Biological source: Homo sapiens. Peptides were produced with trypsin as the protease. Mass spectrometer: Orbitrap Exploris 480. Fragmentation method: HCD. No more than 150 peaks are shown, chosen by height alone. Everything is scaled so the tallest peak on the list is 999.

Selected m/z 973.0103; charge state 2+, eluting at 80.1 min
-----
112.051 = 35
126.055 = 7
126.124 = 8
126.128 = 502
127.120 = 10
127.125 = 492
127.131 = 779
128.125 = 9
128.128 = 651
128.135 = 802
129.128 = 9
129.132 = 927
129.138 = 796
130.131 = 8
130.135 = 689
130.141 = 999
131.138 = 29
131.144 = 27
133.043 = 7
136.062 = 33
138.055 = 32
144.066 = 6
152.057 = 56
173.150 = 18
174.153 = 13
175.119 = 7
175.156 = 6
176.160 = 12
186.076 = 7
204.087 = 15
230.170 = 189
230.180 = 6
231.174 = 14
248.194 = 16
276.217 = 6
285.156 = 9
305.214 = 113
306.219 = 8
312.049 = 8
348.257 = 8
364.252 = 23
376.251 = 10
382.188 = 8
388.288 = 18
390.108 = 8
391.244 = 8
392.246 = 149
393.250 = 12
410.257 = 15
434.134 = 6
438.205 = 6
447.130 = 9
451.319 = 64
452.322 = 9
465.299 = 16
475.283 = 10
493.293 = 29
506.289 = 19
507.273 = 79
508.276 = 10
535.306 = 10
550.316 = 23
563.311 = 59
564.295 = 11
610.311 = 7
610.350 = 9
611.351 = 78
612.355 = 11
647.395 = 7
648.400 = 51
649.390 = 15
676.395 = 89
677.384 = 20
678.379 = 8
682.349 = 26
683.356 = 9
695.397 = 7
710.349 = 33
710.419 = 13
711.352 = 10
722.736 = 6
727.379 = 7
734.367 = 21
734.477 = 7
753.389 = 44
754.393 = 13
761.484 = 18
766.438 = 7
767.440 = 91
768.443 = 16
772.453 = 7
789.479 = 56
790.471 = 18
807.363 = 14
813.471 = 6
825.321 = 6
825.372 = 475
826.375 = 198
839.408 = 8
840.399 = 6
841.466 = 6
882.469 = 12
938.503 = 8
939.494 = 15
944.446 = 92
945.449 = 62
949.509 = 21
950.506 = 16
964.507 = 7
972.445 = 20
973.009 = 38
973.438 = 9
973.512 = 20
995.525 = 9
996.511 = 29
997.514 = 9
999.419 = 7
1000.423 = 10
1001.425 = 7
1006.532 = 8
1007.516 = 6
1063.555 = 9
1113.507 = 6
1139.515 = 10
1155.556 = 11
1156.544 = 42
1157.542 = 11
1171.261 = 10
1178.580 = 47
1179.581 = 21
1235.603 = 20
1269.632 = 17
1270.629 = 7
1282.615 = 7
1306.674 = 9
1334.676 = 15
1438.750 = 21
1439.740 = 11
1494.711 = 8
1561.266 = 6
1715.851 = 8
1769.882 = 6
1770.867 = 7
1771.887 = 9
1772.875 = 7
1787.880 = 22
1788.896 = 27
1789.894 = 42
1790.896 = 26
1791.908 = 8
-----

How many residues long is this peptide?
A total of 13 residues.

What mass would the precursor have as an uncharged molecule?
(m/z − 1.00728) × 2 = 1944.006 Da.

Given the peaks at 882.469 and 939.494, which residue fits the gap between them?
For a gap of 57.025, the match is glycine (G), with residue mass 57.021.

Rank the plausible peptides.
(tmtpro)-SNGLIC(cam)GGN(deam)GVC(cam)K(tmtpro)
ID confidence: 99%
Lower-ranked matches: none close

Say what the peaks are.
[(126.124, "reporter ion"), (126.128, "reporter ion"), (127.120, "reporter ion"), (127.125, "reporter ion"), (127.131, "reporter ion"), (128.125, "reporter ion"), (128.128, "reporter ion"), (128.135, "reporter ion"), (129.128, "reporter ion"), (129.132, "reporter ion"), (129.138, "reporter ion"), (130.131, "reporter ion"), (130.135, "reporter ion"), (130.141, "reporter ion"), (131.138, "reporter ion"), (131.144, "reporter ion"), (133.043, "imm C(cam)"), (285.156, "int NGL"), (305.214, "whole tag"), (306.219, "whole tag isotope"), (364.252, "a1"), (390.108, "int C(cam)GGN(deam)"), (392.246, "b1"), (393.250, "b1 isotope"), (451.319, "y1"), (452.322, "y1 isotope"), (506.289, "b2"), (563.311, "b3"), (611.351, "y2"), (612.355, "y2 isotope"), (648.400, "a4"), (676.395, "b4"), (710.419, "y3"), (761.484, "a5"), (767.440, "y4"), (768.443, "y4 isotope"), (772.453, "b5-NH3"), (789.479, "b5"), (882.469, "y5"), (939.494, "y6"), (949.509, "b6"), (950.506, "b6 isotope"), (973.009, "prec++"), (973.512, "prec++ isotope"), (996.511, "y7"), (997.514, "y7 isotope"), (1006.532, "b7"), (1063.555, "b8"), (1139.515, "y8-NH3"), (1156.544, "y8"), (1157.542, "y8 isotope"), (1178.580, "b9"), (1179.581, "b9 isotope"), (1235.603, "b10"), (1269.632, "y9"), (1270.629, "y9 isotope"), (1306.674, "a11"), (1334.676, "b11"), (1494.711, "b12")]

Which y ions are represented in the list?
y1, y2, y3, y4, y5, y6, y7, y8 and y9.

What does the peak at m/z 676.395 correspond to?
Peak m/z 676.395 -> b4: the first 4 residues (SNGL), charge 1+.

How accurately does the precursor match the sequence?
Theory gives m/z 973.0100; the error is then +0.3 ppm.

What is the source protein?
Integrin beta-1 (ITGB1, P05556), residues 563 to 575.